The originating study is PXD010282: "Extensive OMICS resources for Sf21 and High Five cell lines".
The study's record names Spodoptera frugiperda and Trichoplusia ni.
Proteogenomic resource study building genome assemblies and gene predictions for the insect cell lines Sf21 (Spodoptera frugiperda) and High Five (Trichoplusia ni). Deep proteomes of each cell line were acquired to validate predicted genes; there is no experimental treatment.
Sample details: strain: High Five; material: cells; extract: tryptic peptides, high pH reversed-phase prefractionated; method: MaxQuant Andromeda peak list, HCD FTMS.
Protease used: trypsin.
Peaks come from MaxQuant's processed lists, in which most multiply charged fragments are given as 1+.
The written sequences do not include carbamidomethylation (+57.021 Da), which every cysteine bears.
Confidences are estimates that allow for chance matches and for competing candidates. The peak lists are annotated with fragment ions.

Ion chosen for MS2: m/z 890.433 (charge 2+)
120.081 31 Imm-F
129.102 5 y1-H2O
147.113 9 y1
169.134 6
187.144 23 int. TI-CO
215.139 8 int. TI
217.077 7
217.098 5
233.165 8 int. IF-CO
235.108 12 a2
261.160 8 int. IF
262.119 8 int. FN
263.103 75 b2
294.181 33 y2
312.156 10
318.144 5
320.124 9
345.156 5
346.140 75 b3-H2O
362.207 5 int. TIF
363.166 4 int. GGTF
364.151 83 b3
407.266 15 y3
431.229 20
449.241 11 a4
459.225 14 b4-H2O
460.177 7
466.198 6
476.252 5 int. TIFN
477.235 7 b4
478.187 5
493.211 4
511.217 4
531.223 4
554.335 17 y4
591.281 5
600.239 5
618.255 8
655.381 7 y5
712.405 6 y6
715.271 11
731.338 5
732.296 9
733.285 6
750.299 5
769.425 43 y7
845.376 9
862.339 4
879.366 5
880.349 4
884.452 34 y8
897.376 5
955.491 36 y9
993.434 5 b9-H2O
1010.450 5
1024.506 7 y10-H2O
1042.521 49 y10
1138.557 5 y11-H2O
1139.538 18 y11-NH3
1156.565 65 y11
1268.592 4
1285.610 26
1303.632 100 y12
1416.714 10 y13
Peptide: FDTIFNSADGGTFIFK 99%
Monoisotopic mass: 1778.8516 Da
Explained intensity: 80%
Bond coverage: 14 of 15